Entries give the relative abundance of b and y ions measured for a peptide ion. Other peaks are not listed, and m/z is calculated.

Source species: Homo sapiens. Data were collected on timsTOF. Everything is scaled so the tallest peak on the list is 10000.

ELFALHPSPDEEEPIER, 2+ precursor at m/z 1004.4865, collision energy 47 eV
  461.239(2142) b4
  514.298(6631) y4
  574.324(8569) b5
  643.341(9390) y5
  711.382(10000) b6
  808.435(7651) b7
  901.426(10000) y7
  1200.538(4592) y10
  1297.591(5918) y11
  1434.650(5308) y12

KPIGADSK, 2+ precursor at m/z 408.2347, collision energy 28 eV
  234.145(4451) y2
  349.172(3840) y3
  420.209(4084) y4
  467.298(10000) b5
  477.230(5366) y5
  582.325(1219) b6
  590.314(2866) y6
  687.367(8354) y7

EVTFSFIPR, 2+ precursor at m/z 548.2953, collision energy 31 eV
  175.119(2693) y1
  272.172(3281) y2
  330.166(4458) b3
  385.256(2507) y3
  532.324(1826) y4
  619.356(10000) y5
  711.335(1332) b6
  766.425(2198) y6
  867.472(4551) y7

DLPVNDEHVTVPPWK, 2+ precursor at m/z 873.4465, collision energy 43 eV
  326.171(10000) b3
  527.298(6665) y4
  727.414(5688) y6
  783.352(8237) b7
  1019.479(4509) b9
  1092.584(2157) y9
  1219.595(1372) b11

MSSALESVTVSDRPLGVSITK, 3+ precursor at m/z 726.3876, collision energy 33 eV
  306.112(5454) b3
  586.835(6968) y11²⁺
  619.276(5454) b6
  686.893(6362) y13²⁺
  779.944(10000) y15²⁺
  844.465(9922) y16²⁺
  901.007(4849) y17²⁺
  936.525(3484) y18²⁺
  1023.557(3865) y20²⁺
  1172.663(3711) y11

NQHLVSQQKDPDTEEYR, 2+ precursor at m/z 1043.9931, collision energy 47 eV
  380.168(10000) b3
  493.252(3718) b4
  592.320(8462) b5
  807.411(7822) b7
  909.395(1410) y7
  1063.564(5513) b9
  1495.666(9360) y12

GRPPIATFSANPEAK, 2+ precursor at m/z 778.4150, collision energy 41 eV
  558.288(3157) y5
  592.357(5000) b6
  840.473(8945) b8
  1035.510(1974) y10
  1112.585(10000) b11

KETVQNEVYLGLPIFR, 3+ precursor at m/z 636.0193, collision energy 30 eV
  415.206(5630) b7²⁺
  458.261(3782) b4
  532.324(4033) y4
  546.272(6553) b9²⁺
  586.320(6470) b5
  645.408(1765) y5
  700.362(3613) b6
  702.430(10000) y6
  724.898(8989) y12²⁺
  815.514(4707) y7
  829.405(5547) b7
  928.473(2688) b8
  978.577(2856) y8
  1091.537(4202) b9
  1261.642(4285) b11

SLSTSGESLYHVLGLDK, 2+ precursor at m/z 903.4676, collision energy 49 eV
  262.140(901) y2
  432.245(7568) y4
  533.257(10000) b6
  545.329(2162) y5
  644.398(4324) y6
  749.331(3333) b8
  781.457(991) y7
  862.415(9639) b9
  944.520(3423) y8
  1144.636(3423) y10